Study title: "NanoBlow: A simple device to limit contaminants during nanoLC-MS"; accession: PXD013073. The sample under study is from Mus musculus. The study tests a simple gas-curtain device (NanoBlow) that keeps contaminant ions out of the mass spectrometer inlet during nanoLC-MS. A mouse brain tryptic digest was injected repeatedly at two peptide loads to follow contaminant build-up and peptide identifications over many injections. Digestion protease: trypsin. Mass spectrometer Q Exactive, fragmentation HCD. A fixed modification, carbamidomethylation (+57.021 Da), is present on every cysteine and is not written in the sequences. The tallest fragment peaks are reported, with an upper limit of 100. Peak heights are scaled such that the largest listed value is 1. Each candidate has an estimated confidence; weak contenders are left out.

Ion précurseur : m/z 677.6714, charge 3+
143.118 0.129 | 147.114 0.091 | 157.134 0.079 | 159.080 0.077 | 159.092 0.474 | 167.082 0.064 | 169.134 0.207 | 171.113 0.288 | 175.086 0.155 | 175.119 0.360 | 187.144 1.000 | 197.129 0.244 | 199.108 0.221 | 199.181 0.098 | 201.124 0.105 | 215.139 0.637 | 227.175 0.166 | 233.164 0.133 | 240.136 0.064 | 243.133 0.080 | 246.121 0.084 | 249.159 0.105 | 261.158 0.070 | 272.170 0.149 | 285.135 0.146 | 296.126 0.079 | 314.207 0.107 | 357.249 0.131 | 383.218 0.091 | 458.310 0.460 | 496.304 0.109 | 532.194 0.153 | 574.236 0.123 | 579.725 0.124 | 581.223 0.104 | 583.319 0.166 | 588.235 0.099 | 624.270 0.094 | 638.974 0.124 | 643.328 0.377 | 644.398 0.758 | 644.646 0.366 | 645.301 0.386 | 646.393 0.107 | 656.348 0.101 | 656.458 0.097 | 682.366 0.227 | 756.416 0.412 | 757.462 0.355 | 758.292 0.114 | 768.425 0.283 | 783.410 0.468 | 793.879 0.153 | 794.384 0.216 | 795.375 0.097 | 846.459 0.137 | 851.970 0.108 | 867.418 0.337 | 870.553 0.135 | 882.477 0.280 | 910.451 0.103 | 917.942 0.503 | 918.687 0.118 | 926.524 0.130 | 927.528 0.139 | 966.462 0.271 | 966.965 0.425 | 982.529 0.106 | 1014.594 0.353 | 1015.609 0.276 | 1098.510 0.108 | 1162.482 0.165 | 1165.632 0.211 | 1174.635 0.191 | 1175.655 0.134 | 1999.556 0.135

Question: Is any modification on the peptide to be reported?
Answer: No.

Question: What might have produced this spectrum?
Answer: VPTFCDHCGSLLWGLLR
ID confidence: very high, 99%

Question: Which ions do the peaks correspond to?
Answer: {"y_5": 644.398, "y_15^2": 917.942, "immonium W": 159.092, "y_4": 458.310, "y_16^2 isotope": 966.965, "y_16^3": 644.646, "y_1": 175.119, "y_6": 757.462, "y_9": 1014.594, "y_14^2": 867.418, "y_16^2": 966.462, "b_2": 197.129, "y_13^2 isotope": 794.384, "a_2": 169.134, "y_10": 1174.635, "y_13^2": 793.879, "y_7": 870.553, "internal-PTFCDH": 758.292, "internal-SLL": 314.207, "b_10^2": 581.223, "y_11^2": 656.348}